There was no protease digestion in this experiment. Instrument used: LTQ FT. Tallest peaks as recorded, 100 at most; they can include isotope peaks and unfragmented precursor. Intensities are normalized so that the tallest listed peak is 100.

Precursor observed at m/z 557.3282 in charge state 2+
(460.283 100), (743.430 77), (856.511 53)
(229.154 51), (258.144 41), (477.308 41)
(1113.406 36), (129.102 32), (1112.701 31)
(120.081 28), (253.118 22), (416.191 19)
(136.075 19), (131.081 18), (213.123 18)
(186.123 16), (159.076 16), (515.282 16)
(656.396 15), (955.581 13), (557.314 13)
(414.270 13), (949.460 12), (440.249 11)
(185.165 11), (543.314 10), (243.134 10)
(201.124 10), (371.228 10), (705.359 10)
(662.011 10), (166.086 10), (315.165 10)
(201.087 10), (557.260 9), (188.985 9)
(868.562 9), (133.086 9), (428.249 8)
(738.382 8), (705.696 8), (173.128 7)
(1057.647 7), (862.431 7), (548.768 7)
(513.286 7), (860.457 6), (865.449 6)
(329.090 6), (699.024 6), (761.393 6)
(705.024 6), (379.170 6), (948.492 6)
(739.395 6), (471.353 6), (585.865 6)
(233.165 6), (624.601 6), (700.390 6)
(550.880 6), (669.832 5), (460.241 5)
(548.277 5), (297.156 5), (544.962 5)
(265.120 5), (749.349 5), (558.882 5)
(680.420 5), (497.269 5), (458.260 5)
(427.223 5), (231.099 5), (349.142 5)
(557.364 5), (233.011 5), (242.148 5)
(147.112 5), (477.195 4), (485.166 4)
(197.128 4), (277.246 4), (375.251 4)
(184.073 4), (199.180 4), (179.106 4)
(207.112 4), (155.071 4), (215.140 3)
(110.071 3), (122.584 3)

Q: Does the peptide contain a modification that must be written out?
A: None.

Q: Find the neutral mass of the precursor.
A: The neutral mass is 1112.642 Da, from (m/z − 1.00728) × 2.

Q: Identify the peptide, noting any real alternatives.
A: SAVISLEGKPL (0.99)

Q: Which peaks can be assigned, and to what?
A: y7 743.430; y8 856.511; y2 229.154; b3 258.144; a2 131.081; b2 159.076; y6 656.396; y9 955.581; y4 414.270; b5-H2O 440.249; y5 543.314; b4 371.228; int(EGK) 315.165; int(LEGK) 428.249; b8-H2O 739.395; b7 700.390; int(EGK-H2O) 297.156; b5 458.260

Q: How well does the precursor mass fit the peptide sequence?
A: Calculation gives m/z 557.3293, hence an error of -2.0 ppm.

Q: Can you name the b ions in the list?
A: b2, b3, b4, b5 and b7.